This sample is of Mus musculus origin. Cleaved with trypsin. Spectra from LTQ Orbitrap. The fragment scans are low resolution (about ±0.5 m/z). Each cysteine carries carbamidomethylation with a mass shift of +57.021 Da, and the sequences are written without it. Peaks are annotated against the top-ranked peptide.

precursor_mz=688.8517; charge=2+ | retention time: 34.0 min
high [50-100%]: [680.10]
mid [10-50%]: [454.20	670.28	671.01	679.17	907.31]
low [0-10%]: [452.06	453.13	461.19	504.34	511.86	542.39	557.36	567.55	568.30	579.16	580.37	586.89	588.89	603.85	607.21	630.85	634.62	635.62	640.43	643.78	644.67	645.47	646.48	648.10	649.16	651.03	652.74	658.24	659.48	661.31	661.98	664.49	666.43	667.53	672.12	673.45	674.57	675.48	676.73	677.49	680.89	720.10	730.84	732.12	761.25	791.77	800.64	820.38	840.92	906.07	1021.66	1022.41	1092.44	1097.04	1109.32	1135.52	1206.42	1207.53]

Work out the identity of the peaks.
664.49 y5, 820.38 y7, 907.31 y8, 454.20 y8²⁺, 1022.41 y9, 511.86 y9²⁺, 1135.52 y10, 568.30 y10²⁺, 1092.44 b10-NH3, 1206.42 b11-H2O, 1207.53 b11-NH3, 680.10 precursor-H2O²⁺

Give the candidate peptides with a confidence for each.
QLLDSGVCHVDK(+6) (0.99)

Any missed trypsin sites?
Zero.

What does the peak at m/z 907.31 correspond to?
It is y8 at m/z 907.31: the last 8 residues (SGVCHVDK), charge 1+.

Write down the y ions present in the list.
y5, y7, y8, y9 and y10.